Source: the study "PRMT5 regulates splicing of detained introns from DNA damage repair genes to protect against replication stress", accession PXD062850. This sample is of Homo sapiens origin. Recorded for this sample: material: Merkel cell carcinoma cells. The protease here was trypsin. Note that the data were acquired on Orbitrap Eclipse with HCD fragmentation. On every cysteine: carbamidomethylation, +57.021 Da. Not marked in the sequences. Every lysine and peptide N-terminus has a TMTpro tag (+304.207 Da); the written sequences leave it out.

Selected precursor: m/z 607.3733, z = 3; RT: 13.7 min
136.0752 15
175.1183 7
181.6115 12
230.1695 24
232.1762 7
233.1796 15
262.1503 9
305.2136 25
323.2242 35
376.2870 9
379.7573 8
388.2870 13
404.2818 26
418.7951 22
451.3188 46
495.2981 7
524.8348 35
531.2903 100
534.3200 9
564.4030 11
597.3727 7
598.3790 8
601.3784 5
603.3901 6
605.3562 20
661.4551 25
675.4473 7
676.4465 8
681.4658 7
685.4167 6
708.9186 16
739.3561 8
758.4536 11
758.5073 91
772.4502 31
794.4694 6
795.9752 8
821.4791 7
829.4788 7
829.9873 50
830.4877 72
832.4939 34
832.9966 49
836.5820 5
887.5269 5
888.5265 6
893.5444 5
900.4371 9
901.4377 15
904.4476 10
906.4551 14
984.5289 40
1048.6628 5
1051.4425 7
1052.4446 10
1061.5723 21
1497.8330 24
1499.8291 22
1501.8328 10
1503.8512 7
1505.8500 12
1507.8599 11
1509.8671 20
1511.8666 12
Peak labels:
| m/z | ion |
|---|---|
| 305.21 | cleaved tag |
| 376.29 | a1 |
| 404.28 | b1 |
| 418.80 | b2++ |
| 451.32 | y1 |
| 524.83 | b4++ |
| 685.42 | y3 |
| 708.92 | y7++ |
| 772.45 | y4 |
| 836.58 | b2 |
| 984.53 | y6 |
| 1048.66 | b4 |
Plausible peptides: {"VKPDSSFK": "99%"}
Mods: only the fixed ones; Precursor error: -2.4 ppm; Intensity explained: 22%; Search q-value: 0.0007; Source protein: ER membrane protein complex subunit 1 (EMC1, Q8N766); Location: 564-571; Measured neutral mass: 1819.098 Da; Specificity: one end was not made by the enzyme